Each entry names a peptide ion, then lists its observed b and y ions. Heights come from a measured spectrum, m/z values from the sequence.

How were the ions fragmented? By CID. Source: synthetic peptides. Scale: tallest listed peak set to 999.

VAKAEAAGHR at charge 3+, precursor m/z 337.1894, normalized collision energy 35
156.593 (70) (y2++)
171.113 (110) (b2)
175.119 (100) (y1)
185.103 (130) (y3++)
220.622 (170) (y4++)
250.147 (10) (b5++)
256.140 (180) (y5++)
285.666 (80) (b6++)
299.208 (30) (b3)
312.178 (120) (y2)
321.184 (220) (b7++)
356.180 (120) (y7++)
369.199 (539) (y3)
370.245 (90) (b4)
418.225 (50) (b9++)
420.228 (929) (y8++)
440.236 (170) (y4)
455.746 (999) (y9++)
499.287 (90) (b5)
511.274 (50) (y5)
570.325 (140) (b6)
640.316 (20) (y6)
641.362 (30) (b7)
711.353 (40) (y7)

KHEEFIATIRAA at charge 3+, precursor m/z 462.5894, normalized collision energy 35
215.642 (20) (y4++)
266.161 (150) (b2)
301.685 (160) (y6++)
317.193 (140) (y3)
336.161 (140) (b5++)
358.227 (50) (y7++)
392.703 (909) (b6++)
395.204 (40) (b3)
428.222 (589) (b7++)
430.277 (480) (y4)
431.761 (120) (y8++)
478.745 (160) (b8++)
496.282 (20) (y9++)
524.246 (50) (b4)
531.325 (879) (y5)
535.287 (60) (b9++)
560.803 (30) (y10++)
602.362 (999) (y6)
613.338 (80) (b10++)
629.333 (260) (y11++)
648.857 (80) (b11++)
671.315 (240) (b5)
715.446 (30) (y7)
784.399 (250) (b6)
855.436 (80) (b7)

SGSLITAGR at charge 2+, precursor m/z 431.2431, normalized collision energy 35
145.061 (22) (b2)
175.119 (22) (y1)
232.093 (187) (b3)
303.178 (198) (y3)
345.177 (220) (b4)
359.216 (88) (y7++)
404.225 (999) (y4)
458.261 (472) (b5)
517.309 (702) (y5)
559.309 (99) (b6)
630.393 (176) (y6)
717.425 (55) (y7)

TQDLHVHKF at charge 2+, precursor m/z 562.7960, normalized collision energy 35
166.086 (10) (y1)
230.114 (100) (b2)
294.181 (180) (y2)
345.140 (130) (b3)
390.729 (10) (y6++)
416.209 (30) (b7++)
431.240 (250) (y3)
448.243 (40) (y7++)
458.225 (60) (b4)
480.257 (999) (b8++)
512.272 (30) (y8++)
530.309 (120) (y4)
595.283 (100) (b5)
667.367 (130) (y5)
694.352 (220) (b6)
780.452 (100) (y6)
831.411 (290) (b7)
895.478 (220) (y7)
959.506 (20) (b8)

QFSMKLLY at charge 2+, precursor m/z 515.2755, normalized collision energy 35
182.081 (999) (y1)
276.134 (111) (b2)
295.165 (222) (y2)
424.739 (222) (b7++)
536.344 (333) (y4)
754.417 (444) (y6)
848.470 (333) (b7)

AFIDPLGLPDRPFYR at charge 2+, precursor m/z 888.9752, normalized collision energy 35
475.746 (10) (y7++)
532.288 (10) (y8++)
560.799 (10) (y9++)
582.303 (50) (y4)
657.361 (30) (b6)
665.867 (999) (y11++)
714.382 (30) (b7)
720.388 (20) (b13++)
723.380 (10) (y12++)
738.405 (140) (y5)
801.919 (10) (b14++)
827.466 (80) (b8)
853.432 (10) (y6)
950.484 (20) (y7)
1039.546 (30) (b10)
1195.647 (20) (b11)
1602.832 (10) (b14)

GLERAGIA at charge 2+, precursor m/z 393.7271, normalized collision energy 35
171.113 (210) (b2)
203.139 (80) (y2)
260.160 (40) (y3)
292.661 (20) (b6++)
300.155 (50) (b3)
308.674 (30) (y6++)
331.198 (90) (y4)
349.203 (999) (b7++)
365.216 (70) (y7++)
456.257 (120) (b4)
487.299 (769) (y5)
527.294 (120) (b5)
584.315 (180) (b6)
616.341 (779) (y6)
697.399 (779) (b7)

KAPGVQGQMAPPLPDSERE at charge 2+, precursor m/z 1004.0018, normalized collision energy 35
453.282 (20) (b5)
520.236 (140) (y4)
635.263 (10) (y5)
638.362 (10) (b7)
713.835 (10) (y13++)
732.316 (260) (y6)
766.421 (10) (b8)
845.400 (10) (y7)
897.461 (50) (b9)
904.436 (999) (y17++)
930.475 (60) (b18++)
939.954 (190) (y18++)
942.453 (70) (y8)
968.498 (290) (b10)
1039.505 (979) (y9)
1065.551 (10) (b11)
1110.543 (150) (y10)
1241.583 (80) (y11)
1275.688 (110) (b13)
1369.642 (20) (y12)
1426.663 (110) (y13)
1487.767 (70) (b15)
1554.722 (40) (y14)
1703.842 (10) (b17)
1710.812 (10) (y16)
1807.864 (10) (y17)

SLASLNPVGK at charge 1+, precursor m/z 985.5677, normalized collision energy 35
303.203 (20) (y3)
359.193 (20) (b4)
400.255 (999) (y4)
472.277 (20) (b5)
514.298 (380) (y5)
586.320 (80) (b6)
627.382 (110) (y6)
683.372 (40) (b7)
714.414 (290) (y7)
782.441 (130) (b8)
785.452 (300) (y8)
839.462 (120) (b9)

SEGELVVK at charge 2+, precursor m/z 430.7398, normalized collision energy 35
147.113 (30) (y1)
217.082 (370) (b2)
246.181 (40) (y2)
274.103 (20) (b3)
345.250 (20) (y3)
387.224 (10) (y7++)
403.146 (30) (b4)
458.334 (30) (y4)
587.376 (20) (y5)
615.298 (30) (b6)
644.398 (999) (y6)
714.367 (40) (b7)

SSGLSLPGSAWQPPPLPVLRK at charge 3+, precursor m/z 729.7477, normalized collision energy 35
345.177 (20) (b4)
432.209 (10) (b5)
508.834 (110) (y9++)
545.293 (60) (b6)
665.903 (30) (y11++)
701.422 (30) (y12++)
773.449 (20) (y14++)
822.556 (999) (y7)
878.517 (170) (y16++)
919.609 (20) (y8)
922.033 (519) (y17++)
978.575 (20) (y18++)
1007.086 (120) (y19++)
1016.661 (20) (y9)
1171.574 (20) (b12)

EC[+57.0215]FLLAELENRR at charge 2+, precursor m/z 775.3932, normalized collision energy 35
290.081 (70) (b2)
331.220 (20) (y2)
408.720 (20) (y6++)
437.149 (130) (b3)
444.238 (40) (y7++)
445.263 (230) (y3)
500.780 (60) (y8++)
550.233 (70) (b4)
557.322 (160) (y9++)
574.306 (40) (y4)
630.857 (180) (y10++)
663.317 (50) (b5)
687.390 (270) (y5)
688.337 (80) (b11++)
710.872 (999) (y11++)
734.354 (70) (b6)
816.432 (50) (y6)
863.397 (80) (b7)
887.469 (90) (y7)
976.481 (40) (b8)
1000.553 (60) (y8)
1105.523 (50) (b9)
1113.637 (20) (y9)
1375.667 (140) (b11)